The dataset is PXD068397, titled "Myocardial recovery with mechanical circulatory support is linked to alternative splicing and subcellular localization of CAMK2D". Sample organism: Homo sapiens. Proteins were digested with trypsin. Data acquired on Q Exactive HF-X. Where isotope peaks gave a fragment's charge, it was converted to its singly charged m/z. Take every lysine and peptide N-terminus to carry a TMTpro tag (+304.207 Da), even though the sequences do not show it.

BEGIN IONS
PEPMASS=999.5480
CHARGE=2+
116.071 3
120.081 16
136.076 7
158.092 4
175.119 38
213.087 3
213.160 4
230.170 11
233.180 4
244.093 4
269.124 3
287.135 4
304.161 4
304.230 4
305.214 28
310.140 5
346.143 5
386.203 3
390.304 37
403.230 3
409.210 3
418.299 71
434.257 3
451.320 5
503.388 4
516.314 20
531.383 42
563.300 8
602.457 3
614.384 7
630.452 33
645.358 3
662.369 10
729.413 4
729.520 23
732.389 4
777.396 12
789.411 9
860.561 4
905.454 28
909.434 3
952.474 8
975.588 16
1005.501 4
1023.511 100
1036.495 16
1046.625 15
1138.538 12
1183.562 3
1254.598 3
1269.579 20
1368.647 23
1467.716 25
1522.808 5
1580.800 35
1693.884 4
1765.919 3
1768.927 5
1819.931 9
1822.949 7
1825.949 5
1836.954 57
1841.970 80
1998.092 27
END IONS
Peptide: IIVVMDAYGSELVER, probability 99%
Modified residues: only the fixed ones
Molecular formula: C83[13C]7H149N19[15N]2O27S
Monoisotopic mass: 1997.0828 Da
Share of listed intensity explained: 66%
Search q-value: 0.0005
Source protein: Long-chain-fatty-acid--CoA ligase 1 (ACSL1, P33121)
Location: 223-237
Measured neutral mass: 1997.081 Da
Order not shown by the fragments: none
What each peak is: Y immonium = 136.076; y1-17 = 158.092; y1 = 175.119; int(IV) = 213.160; y2-17 = 287.135; y2 = 304.161; whole tag = 305.214; int(VMD) = 346.143; y3-17 = 386.203; a1 = 390.304; y3 = 403.230; b1 = 418.299; a2 = 503.388; y4 = 516.314; b2 = 531.383; a3 = 602.457; b3 = 630.452; y5 = 645.358; b4 = 729.520; y6 = 732.389; y7 = 789.411; b5 = 860.561; y8 = 952.474; b6 = 975.588; y9-18 = 1005.501; y9 = 1023.511; b7 = 1046.625; y10 = 1138.538; y11 = 1269.579; y12 = 1368.647; y13 = 1467.716; y14 = 1580.800; p = 1998.092